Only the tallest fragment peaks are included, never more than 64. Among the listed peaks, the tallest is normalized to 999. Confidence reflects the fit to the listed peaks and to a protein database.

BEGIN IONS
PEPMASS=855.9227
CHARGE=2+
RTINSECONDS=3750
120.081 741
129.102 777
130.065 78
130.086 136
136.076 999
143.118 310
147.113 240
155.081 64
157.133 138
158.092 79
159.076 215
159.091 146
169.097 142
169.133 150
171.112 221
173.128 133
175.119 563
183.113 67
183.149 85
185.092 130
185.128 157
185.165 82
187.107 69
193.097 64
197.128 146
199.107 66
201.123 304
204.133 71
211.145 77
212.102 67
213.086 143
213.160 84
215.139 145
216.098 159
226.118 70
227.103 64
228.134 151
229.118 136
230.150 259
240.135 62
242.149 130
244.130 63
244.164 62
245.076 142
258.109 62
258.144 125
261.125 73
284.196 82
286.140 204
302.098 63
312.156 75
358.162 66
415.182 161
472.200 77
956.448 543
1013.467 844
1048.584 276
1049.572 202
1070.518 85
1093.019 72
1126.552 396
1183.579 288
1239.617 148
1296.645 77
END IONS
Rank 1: AVDELGLPAYFE[Carbamidomethyl]SSR (60%); AVDE[Carbamidomethyl]LGLPAYFESSR (5%); something else (35%)
Positional isomers that this scan does not fully resolve.
Measured neutral mass: 1709.831 Da
Explained peaks for the leading candidate:
ion	m/z
immonium Y	136.076
y8	1013.467
immonium F	120.081
y1	175.119
y9	1126.552
a2	143.118
y10	1183.579
b2	171.112
b3	286.140
b4	415.182
int. DE	245.076
int. PA	169.097
a3	258.144
int. LP-CO	183.149
int. LGL	284.196
y1-NH3	158.092
int. LP	211.145
int. DEL	358.162

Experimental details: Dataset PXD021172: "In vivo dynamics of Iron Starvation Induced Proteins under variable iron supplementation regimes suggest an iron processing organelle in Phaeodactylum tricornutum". Sample origin: Phaeodactylum tricornutum. The sample: material: cells. Digestion of the proteins employed trypsin. The instrument used was Q Exactive Plus.